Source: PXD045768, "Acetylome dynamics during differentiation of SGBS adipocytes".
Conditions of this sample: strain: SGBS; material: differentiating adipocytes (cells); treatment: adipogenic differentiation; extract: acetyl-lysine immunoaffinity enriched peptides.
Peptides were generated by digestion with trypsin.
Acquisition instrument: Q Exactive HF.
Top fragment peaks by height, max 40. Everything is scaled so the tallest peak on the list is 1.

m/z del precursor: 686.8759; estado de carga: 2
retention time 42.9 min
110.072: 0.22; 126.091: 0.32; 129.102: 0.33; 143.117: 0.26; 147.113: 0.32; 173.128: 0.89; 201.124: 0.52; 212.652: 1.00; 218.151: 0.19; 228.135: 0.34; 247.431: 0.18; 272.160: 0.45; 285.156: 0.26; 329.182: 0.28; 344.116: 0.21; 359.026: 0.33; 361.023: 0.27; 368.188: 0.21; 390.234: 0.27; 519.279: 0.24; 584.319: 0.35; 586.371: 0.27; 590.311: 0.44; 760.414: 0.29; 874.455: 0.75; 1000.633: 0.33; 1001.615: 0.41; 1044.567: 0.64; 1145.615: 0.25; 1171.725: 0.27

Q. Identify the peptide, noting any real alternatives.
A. GGLTGLNK(+42.01)AETAAK
Reliability: very high

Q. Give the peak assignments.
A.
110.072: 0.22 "none"; 126.091: 0.32 "imm. K(ac)-NH3"; 129.102: 0.33 "y_1-H2O"; 143.117: 0.26 "imm. K(ac)"; 147.113: 0.32 "y_1"; 173.128: 0.89 "none"; 201.124: 0.52 "y_2-NH3"; 212.652: 1.00 "none"; 218.151: 0.19 "y_2"; 228.135: 0.34 "b_3"; 247.431: 0.18 "none"; 272.160: 0.45 "y_3-NH3"; 285.156: 0.26 "internal-NK(+42.01)"; 329.182: 0.28 "b_4"; 344.116: 0.21 "none"; 359.026: 0.33 "none"; 361.023: 0.27 "none"; 368.188: 0.21 "b_5-H2O"; 390.234: 0.27 "y_4"; 519.279: 0.24 "y_5"; 584.319: 0.35 "none"; 586.371: 0.27 "none"; 590.311: 0.44 "y_6"; 760.414: 0.29 "y_7"; 874.455: 0.75 "y_8"; 1000.633: 0.33 "none"; 1001.615: 0.41 "none"; 1044.567: 0.64 "y_10"; 1145.615: 0.25 "y_11"; 1171.725: 0.27 "none"

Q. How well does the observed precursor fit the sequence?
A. m/z (calc) = 686.8752; error = +1.1 ppm.